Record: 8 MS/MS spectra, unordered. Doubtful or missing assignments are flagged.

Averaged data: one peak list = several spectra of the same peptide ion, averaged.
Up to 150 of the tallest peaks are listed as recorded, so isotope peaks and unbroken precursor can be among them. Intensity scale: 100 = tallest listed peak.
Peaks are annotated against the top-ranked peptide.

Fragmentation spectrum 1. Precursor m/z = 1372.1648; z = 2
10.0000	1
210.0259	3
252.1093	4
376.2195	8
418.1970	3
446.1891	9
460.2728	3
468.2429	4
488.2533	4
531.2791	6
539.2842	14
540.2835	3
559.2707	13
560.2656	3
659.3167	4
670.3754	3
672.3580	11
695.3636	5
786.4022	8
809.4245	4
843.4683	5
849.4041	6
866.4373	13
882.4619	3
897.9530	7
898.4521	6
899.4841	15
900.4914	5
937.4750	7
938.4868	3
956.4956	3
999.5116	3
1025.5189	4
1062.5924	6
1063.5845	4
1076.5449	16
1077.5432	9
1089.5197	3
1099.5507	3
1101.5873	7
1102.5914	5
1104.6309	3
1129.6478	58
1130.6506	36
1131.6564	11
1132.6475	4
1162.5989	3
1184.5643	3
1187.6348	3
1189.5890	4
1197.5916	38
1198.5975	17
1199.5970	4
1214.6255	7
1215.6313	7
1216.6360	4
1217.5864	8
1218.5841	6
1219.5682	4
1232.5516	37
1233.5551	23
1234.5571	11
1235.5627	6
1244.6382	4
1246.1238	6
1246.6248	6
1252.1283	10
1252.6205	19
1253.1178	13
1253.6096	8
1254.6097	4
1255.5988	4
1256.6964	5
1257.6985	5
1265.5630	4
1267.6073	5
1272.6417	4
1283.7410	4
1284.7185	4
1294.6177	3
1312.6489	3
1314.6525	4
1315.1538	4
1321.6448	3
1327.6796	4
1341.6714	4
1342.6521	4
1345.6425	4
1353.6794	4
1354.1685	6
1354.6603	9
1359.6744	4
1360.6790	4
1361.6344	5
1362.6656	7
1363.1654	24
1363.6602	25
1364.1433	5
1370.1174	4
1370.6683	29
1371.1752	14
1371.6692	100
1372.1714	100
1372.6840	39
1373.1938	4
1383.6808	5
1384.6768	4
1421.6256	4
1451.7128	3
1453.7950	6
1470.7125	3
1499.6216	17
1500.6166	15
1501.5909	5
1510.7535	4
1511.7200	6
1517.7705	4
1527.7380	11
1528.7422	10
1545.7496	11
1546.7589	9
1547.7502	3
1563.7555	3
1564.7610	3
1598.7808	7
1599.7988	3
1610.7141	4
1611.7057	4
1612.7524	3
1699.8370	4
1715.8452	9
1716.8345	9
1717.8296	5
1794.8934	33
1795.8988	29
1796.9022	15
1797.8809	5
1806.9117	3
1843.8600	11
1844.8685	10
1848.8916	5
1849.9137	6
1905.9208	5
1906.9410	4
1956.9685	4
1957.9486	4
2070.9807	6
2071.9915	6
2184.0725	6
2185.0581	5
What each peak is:
376.22 y4
539.28 y5
809.42 y8
866.44 y9
937.48 y10
1197.59 y12
1383.68 y13
1470.71 y14
1527.74 y15
1598.78 y16
1699.84 y17
1843.86 y19
1956.97 y20
252.11 b2
446.19 b4
559.27 b5
672.36 b6
1184.56 b23++
849.40 y9-NH3
882.46 b8-H2O
1255.60 b13-H2O
1342.65 b14-H2O
418.20 a4
531.28 a5
1363.17 precursor-H2O++
1372.17 precursor++
540.28 y5 iso1
560.27 b5 iso1
938.49 y10 iso1
1198.60 y12 iso1
1199.60 y12 iso2
1363.66 precursor-H2O++ iso1
1364.14 precursor-H2O++ iso2
1372.68 precursor++ iso1
1373.19 precursor++ iso2
1384.68 y13 iso1
1528.74 y15 iso1
1599.80 y16 iso1
1844.87 y19 iso1
1957.95 y20 iso1
Best match: NHGHIIN(+0.98)IGSTAGSWPYAGGNVYGATK - good
Modified residues: deamidation on N7
Calculated mass: 2742.3150 Da
Intensity explained: 32%
Bonds covered: 17 of 26
Organism: Escherichia coli

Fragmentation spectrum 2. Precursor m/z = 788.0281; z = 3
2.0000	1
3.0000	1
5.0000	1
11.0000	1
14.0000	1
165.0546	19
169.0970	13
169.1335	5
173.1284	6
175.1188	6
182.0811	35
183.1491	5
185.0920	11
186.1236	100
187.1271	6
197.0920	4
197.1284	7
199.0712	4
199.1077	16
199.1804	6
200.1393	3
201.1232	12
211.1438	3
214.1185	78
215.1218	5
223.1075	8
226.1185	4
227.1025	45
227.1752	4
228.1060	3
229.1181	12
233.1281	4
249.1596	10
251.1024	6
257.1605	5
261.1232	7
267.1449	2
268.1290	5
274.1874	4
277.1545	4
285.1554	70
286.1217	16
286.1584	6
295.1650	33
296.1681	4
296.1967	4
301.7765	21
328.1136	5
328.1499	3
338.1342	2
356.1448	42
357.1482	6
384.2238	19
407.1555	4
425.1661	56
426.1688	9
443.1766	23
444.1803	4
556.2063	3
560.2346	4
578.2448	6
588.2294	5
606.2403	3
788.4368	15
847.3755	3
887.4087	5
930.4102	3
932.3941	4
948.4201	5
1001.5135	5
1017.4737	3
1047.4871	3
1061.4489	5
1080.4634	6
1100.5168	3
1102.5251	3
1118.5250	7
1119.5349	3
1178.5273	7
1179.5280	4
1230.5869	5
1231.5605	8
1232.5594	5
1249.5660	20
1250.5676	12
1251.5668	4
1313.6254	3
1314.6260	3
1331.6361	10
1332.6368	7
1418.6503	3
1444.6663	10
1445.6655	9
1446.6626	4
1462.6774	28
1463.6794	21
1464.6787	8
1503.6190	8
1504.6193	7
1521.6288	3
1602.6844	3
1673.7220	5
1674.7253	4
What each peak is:
182.08 y1
295.17 y2
214.12 b2
285.16 b3
384.22 b4
1102.53 b10
1230.59 b11
1331.64 b12
1462.68 b13
277.15 y2-H2O
197.09 b2-NH3
267.14 b3-H2O
268.13 b3-NH3
1313.63 b12-H2O
1444.67 b13-H2O
186.12 a2
257.16 a3
199.11 int(PE-CO)
223.11 int(SY-CO)
227.10 int(PE)
251.10 int(SY)
338.13 int(PEE-H2O)
356.14 int(PEE)
443.18 int(PEES)
606.24 int(PEESY)
187.13 a2 iso1
215.12 b2 iso1
228.11 int(PE) iso1
286.16 b3 iso1
296.17 y2 iso1
357.15 int(PEE) iso1
444.18 int(PEES) iso1
1314.63 b12-H2O iso1
1332.64 b12 iso1
1445.67 b13-H2O iso1
1446.66 b13-H2O iso2
1463.68 b13 iso1
1464.68 b13 iso2
Best match: NVAVFDTAFHQTMPEESYLY - good
Modified residues: none
Calculated mass: 2361.0623 Da
Intensity explained: 59%
Bonds covered: 9 of 19
Organism: Escherichia coli

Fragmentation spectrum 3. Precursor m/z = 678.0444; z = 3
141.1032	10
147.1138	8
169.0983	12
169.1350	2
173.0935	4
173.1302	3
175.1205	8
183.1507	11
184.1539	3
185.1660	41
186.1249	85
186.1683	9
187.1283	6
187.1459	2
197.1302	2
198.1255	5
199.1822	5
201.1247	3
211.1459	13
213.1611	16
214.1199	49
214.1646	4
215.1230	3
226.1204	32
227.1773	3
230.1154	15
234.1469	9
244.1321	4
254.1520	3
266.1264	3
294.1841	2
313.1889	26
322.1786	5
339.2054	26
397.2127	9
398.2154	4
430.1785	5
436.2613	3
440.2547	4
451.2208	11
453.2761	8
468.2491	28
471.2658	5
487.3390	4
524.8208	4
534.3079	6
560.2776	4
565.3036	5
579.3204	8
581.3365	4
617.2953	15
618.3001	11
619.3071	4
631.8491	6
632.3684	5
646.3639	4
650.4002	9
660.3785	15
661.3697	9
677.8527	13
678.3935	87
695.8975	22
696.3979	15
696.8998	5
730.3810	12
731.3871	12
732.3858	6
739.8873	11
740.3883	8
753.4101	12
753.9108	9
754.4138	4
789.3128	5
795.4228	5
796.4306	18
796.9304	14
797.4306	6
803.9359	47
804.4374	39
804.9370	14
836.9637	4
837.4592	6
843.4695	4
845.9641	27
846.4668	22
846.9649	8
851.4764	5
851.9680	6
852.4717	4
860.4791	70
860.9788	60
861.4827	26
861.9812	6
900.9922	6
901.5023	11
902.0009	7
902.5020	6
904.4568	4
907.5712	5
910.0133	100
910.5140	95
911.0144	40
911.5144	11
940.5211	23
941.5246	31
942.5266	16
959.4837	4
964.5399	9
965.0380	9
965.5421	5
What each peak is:
147.11 y1
487.34 y4
524.82 y8++
646.36 y10++
695.90 y11++
753.41 y12++
803.94 y13++
860.48 y14++
910.01 y15++
214.12 b2
313.19 b3
795.42 y13-NH3++
851.48 y14-H2O++
851.97 y14-NH3++
901.50 y15-NH3++
837.46 b8-H2O
186.12 a2
185.17 int(VI-CO)
213.16 int(VI)
186.17 int(VI-CO) iso1
187.13 a2 iso1
214.16 int(VI) iso1
215.12 b2 iso1
696.40 y11++ iso1
696.90 y11++ iso2
753.91 y12++ iso1
754.41 y12++ iso2
804.44 y13++ iso1
804.94 y13++ iso2
852.47 y14-NH3++ iso1
860.98 y14++ iso1
861.48 y14++ iso2
861.98 y14++ iso3
902.00 y15-NH3++ iso1
902.50 y15-NH3++ iso2
910.51 y15++ iso1
911.01 y15++ iso2
911.51 y15++ iso3
Best match: NVVITDVNEYRLELARK - firm
Modified residues: none
Calculated mass: 2031.1113 Da
Intensity explained: 55%
Bonds covered: 9 of 16
Organism: Escherichia coli

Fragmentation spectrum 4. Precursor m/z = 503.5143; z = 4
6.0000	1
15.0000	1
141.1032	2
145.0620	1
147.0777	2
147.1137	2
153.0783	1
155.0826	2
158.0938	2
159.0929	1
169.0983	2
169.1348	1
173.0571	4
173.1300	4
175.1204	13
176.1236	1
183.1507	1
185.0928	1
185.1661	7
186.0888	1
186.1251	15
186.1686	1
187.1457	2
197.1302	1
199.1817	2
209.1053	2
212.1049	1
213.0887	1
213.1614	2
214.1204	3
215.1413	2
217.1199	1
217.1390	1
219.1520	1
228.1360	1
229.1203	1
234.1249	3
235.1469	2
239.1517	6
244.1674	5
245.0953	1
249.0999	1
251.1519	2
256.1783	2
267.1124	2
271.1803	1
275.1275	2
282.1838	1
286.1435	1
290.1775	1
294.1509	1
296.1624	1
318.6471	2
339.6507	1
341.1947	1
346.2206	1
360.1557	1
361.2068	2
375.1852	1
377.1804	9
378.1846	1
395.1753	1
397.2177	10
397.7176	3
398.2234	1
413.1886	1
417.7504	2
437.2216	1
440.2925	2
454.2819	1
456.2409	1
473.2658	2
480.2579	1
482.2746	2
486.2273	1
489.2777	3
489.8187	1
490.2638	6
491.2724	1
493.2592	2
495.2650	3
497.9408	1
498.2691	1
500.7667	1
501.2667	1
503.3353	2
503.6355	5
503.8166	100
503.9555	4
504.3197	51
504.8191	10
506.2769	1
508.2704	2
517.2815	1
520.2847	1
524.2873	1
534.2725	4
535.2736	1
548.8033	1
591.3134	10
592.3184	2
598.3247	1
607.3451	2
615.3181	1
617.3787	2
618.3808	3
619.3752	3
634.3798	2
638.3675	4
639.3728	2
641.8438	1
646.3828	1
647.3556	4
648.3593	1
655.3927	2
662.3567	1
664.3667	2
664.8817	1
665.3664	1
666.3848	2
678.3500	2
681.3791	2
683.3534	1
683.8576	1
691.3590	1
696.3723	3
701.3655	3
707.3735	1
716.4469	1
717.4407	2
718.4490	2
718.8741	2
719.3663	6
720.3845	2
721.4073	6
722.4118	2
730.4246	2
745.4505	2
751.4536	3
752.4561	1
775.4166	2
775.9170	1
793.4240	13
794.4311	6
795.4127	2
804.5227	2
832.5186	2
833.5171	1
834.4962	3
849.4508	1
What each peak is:
175.12 y1
377.18 y3
490.26 y4
591.31 y5
296.16 y5++
678.35 y6
500.77 y9++
683.35 y12++
718.87 y13++
775.42 y14++
517.28 y14+++
506.28 b9++
158.09 y1-NH3
360.16 y3-NH3
245.10 b2-NH3
234.12 a2
176.12 y1 iso1
378.18 y3 iso1
491.27 y4 iso1
501.27 y9++ iso1
592.32 y5 iso1
683.86 y12++ iso1
775.92 y14++ iso1
Best match: NFSIIAHIDHGKSTLSDR - firm
Modified residues: none
Calculated mass: 2010.0283 Da
Intensity explained: 13%
Bonds covered: 9 of 17
Organism: Escherichia coli

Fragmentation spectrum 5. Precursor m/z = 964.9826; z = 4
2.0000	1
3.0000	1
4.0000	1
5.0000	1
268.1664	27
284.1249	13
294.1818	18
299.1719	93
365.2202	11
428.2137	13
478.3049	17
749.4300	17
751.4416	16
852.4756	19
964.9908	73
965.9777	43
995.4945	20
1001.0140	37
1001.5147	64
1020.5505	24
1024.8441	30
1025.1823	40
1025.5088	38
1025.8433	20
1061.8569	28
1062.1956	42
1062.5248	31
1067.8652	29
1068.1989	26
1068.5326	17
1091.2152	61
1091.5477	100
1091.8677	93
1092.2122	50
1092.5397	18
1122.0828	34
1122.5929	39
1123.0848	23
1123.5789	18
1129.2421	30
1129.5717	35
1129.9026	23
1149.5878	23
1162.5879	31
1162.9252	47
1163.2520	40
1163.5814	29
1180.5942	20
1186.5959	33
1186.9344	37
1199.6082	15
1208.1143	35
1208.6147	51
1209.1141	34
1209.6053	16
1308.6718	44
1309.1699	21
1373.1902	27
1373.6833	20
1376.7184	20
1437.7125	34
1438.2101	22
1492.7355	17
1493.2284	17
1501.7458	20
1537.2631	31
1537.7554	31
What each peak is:
294.18 y2
365.22 y3
478.30 y4
749.43 y6
1020.55 y9
1149.59 y10
1376.72 y12
1001.01 y18++
1308.67 y24++
1373.19 y25++
1437.71 y26++
1501.75 y27++
1001.51 y27+++
1537.26 y28++
1067.87 y29+++
1129.24 y31+++
1186.60 y33+++
1199.61 y22-H2O++
1492.74 y27-H2O++
964.99 precursor++++
284.12 int(PAD)
1068.20 y29+++ iso1
1068.53 y29+++ iso2
1129.57 y31+++ iso1
1129.90 y31+++ iso2
1186.93 y33+++ iso1
1309.17 y24++ iso1
1373.68 y25++ iso1
1438.21 y26++ iso1
1493.23 y27-H2O++ iso1
1537.76 y28++ iso1
Best match: N(+0.98)ALATIAQAQEESLGDN(+0.98)KPADDLLNLEGVDRDLAFK - fair; or NALATIAQAQEESLGDN(+0.98)KPADDLLN(+0.98)LEGVDRDLAFK - speculative

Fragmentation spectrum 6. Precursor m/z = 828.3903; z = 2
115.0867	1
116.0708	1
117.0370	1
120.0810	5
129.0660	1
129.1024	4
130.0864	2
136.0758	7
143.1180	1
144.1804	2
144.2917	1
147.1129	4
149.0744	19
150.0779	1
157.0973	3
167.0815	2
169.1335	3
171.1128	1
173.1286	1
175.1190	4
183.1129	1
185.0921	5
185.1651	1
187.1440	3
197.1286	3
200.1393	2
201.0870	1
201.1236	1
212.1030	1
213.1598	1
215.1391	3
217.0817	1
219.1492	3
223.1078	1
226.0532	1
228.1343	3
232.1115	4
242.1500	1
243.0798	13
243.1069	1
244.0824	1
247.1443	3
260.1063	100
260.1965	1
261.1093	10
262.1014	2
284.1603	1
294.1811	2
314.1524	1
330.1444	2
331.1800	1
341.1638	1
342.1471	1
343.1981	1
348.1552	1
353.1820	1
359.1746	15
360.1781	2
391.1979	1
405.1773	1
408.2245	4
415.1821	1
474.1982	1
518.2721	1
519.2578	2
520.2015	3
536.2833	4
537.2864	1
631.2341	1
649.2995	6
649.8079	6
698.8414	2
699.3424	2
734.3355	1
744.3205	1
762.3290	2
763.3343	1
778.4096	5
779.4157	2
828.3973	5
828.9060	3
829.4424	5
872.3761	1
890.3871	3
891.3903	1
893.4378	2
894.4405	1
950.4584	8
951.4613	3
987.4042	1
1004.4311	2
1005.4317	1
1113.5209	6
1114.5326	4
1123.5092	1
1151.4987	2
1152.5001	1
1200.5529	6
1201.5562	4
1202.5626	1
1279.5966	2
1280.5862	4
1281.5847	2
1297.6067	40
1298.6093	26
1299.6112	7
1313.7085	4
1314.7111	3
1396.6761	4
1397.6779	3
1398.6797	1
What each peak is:
147.11 y1
294.18 y2
408.22 y3
536.28 y4
778.41 y6
893.44 y7
950.46 y8
1113.52 y9
1200.55 y10
1297.61 y11
1396.68 y12
698.84 y12++
260.11 b2
359.17 b3
129.10 y1-H2O
130.09 y1-NH3
391.20 y3-NH3
518.27 y4-H2O
519.26 y4-NH3
1279.60 y11-H2O
1280.59 y11-NH3
243.08 b2-NH3
341.16 b3-H2O
342.15 b3-NH3
232.11 a2
331.18 a3
828.40 precursor++
157.10 int(PS-CO)
167.08 int(PS-H2O)
169.13 int(VP-CO)
185.09 int(PS)
197.13 int(VP)
200.14 int(QV-CO)
228.13 int(QV)
242.15 int(LQ)
243.11 int(QN)
284.16 int(VPS)
330.14 int(PSY-H2O)
348.16 int(PSY)
405.18 int(PSYG)
415.18 int(GDEL)
520.20 int(PSYGD)
120.08 immonium F
136.08 immonium Y
244.08 b2-NH3 iso1
261.11 b2 iso1
360.18 b3 iso1
537.29 y4 iso1
699.34 y12++ iso1
779.42 y6 iso1
828.91 precursor++ iso1
894.44 y7 iso1
951.46 y8 iso1
1114.53 y9 iso1
1201.56 y10 iso1
1202.56 y10 iso2
1281.58 y11-NH3 iso1
1298.61 y11 iso1
1299.61 y11 iso2
1397.68 y12 iso1
1398.68 y12 iso2
Best match: MQVPSYGDELQNFK - firm
Modified residues: none
Calculated mass: 1654.7661 Da
Intensity explained: 78%
Bonds covered: 11 of 13
Organism: Escherichia coli

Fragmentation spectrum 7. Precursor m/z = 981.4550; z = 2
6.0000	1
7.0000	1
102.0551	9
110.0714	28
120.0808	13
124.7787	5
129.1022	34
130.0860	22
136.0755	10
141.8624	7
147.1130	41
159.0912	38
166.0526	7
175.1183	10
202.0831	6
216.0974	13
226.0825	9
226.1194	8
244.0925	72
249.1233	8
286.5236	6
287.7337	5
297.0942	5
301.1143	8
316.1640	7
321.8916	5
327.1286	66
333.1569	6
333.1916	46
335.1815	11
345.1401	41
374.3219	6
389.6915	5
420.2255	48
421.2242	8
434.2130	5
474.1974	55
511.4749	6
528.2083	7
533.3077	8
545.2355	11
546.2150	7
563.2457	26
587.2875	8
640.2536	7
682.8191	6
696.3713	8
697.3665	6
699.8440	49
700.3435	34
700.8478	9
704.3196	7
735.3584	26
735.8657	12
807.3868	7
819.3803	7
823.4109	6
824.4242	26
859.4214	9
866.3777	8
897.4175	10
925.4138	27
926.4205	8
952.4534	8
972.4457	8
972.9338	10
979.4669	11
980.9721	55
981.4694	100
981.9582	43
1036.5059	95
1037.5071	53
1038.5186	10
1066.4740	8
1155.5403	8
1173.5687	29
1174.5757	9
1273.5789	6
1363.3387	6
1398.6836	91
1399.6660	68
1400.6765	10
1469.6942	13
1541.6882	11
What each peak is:
147.11 y1
333.19 y2
420.23 y3
533.31 y4
696.37 y5
824.42 y6
1036.51 y8
1173.57 y9
587.29 y9++
1399.67 y11
244.09 b2
345.14 b3
563.25 b5
129.10 y1-H2O
130.09 y1-NH3
316.16 y2-NH3
226.08 b2-H2O
327.13 b3-H2O
474.20 b4-H2O
545.24 b5-H2O
546.22 b5-NH3
216.10 a2
972.45 precursor-H2O++
972.93 precursor-NH3++
249.12 int(TF)
704.32 int(PDQYLS)
102.06 immonium E
110.07 immonium H
120.08 immonium F
136.08 immonium Y
159.09 immonium W
421.22 y3 iso1
697.37 y5 iso1
1037.51 y8 iso1
1038.52 y8 iso2
1174.58 y9 iso1
1400.68 y11 iso1
Best match: NETFAPQ(+0.98)HPDQYLSWK - firm
Modified residues: deamidation on Q7
Calculated mass: 1960.8955 Da
Intensity explained: 58%
Bonds covered: 11 of 15
Organism: Escherichia coli

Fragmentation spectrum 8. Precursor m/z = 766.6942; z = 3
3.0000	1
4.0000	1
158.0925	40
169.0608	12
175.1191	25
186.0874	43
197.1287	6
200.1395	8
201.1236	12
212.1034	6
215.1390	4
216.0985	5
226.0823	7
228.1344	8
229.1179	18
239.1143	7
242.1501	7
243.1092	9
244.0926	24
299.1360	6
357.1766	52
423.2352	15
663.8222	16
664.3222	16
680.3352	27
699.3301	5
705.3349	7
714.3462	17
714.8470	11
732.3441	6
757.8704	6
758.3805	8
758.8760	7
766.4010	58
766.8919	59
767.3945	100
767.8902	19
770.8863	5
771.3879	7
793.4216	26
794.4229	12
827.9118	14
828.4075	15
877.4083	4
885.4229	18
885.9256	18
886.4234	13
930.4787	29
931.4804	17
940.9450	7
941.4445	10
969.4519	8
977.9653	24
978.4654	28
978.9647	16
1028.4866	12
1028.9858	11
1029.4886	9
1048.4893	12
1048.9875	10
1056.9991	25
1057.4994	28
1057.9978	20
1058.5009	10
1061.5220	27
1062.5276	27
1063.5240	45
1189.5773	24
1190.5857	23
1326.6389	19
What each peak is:
175.12 y1
423.24 y3
680.34 y5
793.42 y6
930.48 y7
1061.52 y8
1189.58 y9
1326.64 y10
663.82 y10++
714.35 y11++
770.89 y12++
827.91 y13++
885.42 y14++
977.97 y16++
1028.49 y17++
1057.00 y18++
186.09 b2
243.11 b3
705.33 y11-H2O++
940.95 y15-NH3++
969.45 y16-NH3++
1048.49 y18-NH3++
169.06 b2-NH3
226.08 b3-NH3
158.09 a2
197.13 int(LT-H2O)
200.14 int(NL-CO)
215.14 int(LT)
216.10 int(GTG)
228.13 int(NL)
239.11 int(TH)
242.15 int(LQ)
244.09 int(QD)
664.32 y10++ iso1
714.85 y11++ iso1
771.39 y12++ iso1
794.42 y6 iso1
828.41 y13++ iso1
885.93 y14++ iso1
886.42 y14++ iso2
931.48 y7 iso1
941.44 y15-NH3++ iso1
978.47 y16++ iso1
978.96 y16++ iso2
1028.99 y17++ iso1
1029.49 y17++ iso2
1048.99 y18-NH3++ iso1
1057.50 y18++ iso1
1058.00 y18++ iso2
1058.50 y18++ iso3
1062.53 y8 iso1
1190.59 y9 iso1
Best match: NAGTGQDNLTHQMHLQETFR - firm
Modified residues: none
Calculated mass: 2297.0607 Da
Intensity explained: 67%
Bonds covered: 15 of 19
Organism: Escherichia coli

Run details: Organism(s): Escherichia coli. Tandem mass spectra were obtained by HCD.